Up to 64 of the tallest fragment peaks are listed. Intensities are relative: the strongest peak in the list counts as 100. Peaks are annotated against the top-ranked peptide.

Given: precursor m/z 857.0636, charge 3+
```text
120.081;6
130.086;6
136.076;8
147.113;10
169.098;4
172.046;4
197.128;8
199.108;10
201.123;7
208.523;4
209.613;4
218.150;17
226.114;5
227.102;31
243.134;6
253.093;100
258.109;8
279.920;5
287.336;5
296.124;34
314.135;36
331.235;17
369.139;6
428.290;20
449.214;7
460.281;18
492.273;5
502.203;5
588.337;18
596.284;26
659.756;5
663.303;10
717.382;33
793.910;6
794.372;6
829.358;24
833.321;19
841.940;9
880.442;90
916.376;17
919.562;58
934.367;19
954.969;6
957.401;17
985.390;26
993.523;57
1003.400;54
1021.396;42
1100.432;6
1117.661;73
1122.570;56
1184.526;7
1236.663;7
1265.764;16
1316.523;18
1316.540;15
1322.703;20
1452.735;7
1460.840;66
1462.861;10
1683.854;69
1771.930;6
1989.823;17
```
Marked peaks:
- y_1, 147.113
- y_2, 218.150
- y_3, 331.235
- y_4, 460.281
- y_5, 588.337
- y_6, 717.382
- y_7, 880.442
- y_8, 993.523
- y_9, 1122.570
- y_11, 1322.703
- b_8, 833.321
- b_9, 934.367
- b_10, 1021.396
- y_1-17, 130.086
- y_2-17, 201.123
- b_4-18(2+), 258.109
- b_9-18, 916.376
- b_10-64, 957.401
- b_10-18, 1003.400
- b_10-18(2+), 502.203
- b_11-18, 1100.432
- b_13-18, 1316.523
- internal PE-28, 199.108
- internal PE, 227.102
- internal LE, 243.134
- internal SPE-18, 296.124
- internal SPE, 314.135
- imm. F, 120.081
- imm. Y, 136.076
Possible sequences:
1. FM[Oxidation]THGN[Deamidated]GATSPESLELYEQELAK 85%
Mass error: -0.0 ppm
Share of listed intensity explained: 51%
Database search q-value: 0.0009
Observed mass: 2568.169 Da
Order taken from the database: F1-A8, P11-E12, S13-L14

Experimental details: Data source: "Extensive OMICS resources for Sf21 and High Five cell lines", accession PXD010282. Organisms in this study: Spodoptera frugiperda and Trichoplusia ni. Sample details: strain: High Five; material: cells; extract: tryptic peptides, high pH reversed-phase prefractionated; method: MaxQuant Andromeda peak list, HCD FTMS. Digestion enzyme: trypsin. Fragment m/z values are singly charged equivalents where a charge could be assigned, and as recorded otherwise.